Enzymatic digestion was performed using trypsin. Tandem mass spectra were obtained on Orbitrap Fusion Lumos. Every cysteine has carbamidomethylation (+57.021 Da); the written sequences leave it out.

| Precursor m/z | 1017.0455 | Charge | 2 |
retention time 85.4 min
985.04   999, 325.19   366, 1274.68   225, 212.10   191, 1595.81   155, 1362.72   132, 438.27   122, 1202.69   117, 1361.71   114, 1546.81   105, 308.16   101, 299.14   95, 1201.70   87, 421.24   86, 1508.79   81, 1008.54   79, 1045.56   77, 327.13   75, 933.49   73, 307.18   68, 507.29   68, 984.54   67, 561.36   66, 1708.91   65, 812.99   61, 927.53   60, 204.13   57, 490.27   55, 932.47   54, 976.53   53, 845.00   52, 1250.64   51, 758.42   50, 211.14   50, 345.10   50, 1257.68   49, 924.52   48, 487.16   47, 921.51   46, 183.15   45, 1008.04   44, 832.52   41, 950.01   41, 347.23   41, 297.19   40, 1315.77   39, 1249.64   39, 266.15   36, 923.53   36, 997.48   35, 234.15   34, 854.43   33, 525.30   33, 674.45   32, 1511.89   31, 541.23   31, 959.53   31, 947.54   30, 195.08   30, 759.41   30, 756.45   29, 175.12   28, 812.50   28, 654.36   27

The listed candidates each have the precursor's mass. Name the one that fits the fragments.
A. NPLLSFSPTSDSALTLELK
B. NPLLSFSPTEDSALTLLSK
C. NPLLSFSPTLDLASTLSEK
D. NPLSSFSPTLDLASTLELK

B fits best. A count of matched b and y ions gives 10 for A, 16 for B, 10 for C and 3 for D.

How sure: 99%
Fragment annotation: 234.15 is y2 +SK, 347.23 is y3 +L, 561.36 is y5 +TL, 674.45 is y6 +L, 832.52 is y8 +SA, 947.54 is y9 +D, 1274.68 is y12 +PTE, 1361.71 is y13 +S, 1508.79 is y14 +F, 1595.81 is y15 +S, 1708.91 is y16 +L, 212.10 is b2 +NP, 325.19 is b3 +L, 438.27 is b4 +L, 525.30 is b5 +S, 759.41 is b7 +FS, 195.08 is b2-NH3, 307.18 is b3-H2O, 308.16 is b3-NH3, 421.24 is b4-NH3, 507.29 is b5-H2O, 654.36 is b6-H2O, 297.19 is a3, 1008.04 is precursor-H2O^2, 1008.54 is precursor-NH3^2, 183.15 is int PL-CO, 211.14 is int PL, 1362.72 is y13 M+1